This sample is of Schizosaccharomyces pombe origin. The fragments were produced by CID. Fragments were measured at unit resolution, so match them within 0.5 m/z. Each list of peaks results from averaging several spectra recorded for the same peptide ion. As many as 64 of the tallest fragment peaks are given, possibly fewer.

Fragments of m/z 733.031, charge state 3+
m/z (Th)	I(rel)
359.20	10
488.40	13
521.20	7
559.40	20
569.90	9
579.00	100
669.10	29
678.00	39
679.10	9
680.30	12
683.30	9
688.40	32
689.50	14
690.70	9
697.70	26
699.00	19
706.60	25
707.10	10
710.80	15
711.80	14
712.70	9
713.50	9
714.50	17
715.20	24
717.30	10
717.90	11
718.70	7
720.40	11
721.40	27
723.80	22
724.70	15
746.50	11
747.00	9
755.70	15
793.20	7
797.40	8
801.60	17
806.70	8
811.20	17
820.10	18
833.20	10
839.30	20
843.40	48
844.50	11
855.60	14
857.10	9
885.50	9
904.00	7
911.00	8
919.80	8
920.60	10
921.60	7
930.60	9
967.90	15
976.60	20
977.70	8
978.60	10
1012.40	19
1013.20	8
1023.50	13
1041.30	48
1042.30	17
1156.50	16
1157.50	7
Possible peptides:
1. SHLFTQEPTPEEIEAELAR 99%
Formula: C96H149N25O34
Theoretical neutral mass: 2196.0699 Da
Matched intensity: 54%
Cleavages seen: 12 of 18
Ion assignments:
y3: 359.20
y4: 488.40
y5: 559.40
b10²⁺ or y10-H2O²⁺: 569.90
y10²⁺: 579.00
y12²⁺: 678.00
y6: 688.40
y6 13C: 689.50
b12²⁺: 699.00
b6: 714.50
b13²⁺: 755.70
y7: 801.60
y14²⁺: 806.70
b14²⁺: 820.10
b7: 843.40
b7 13C: 844.50
b15²⁺: 855.60
y15²⁺: 857.10
b16-H2O²⁺: 911.00
b16²⁺: 919.80
y8 or y16²⁺: 930.60
b17²⁺: 976.60
b18²⁺: 1012.40
b9: 1041.30
b9 13C: 1042.30
y10: 1156.50
y10 13C: 1157.50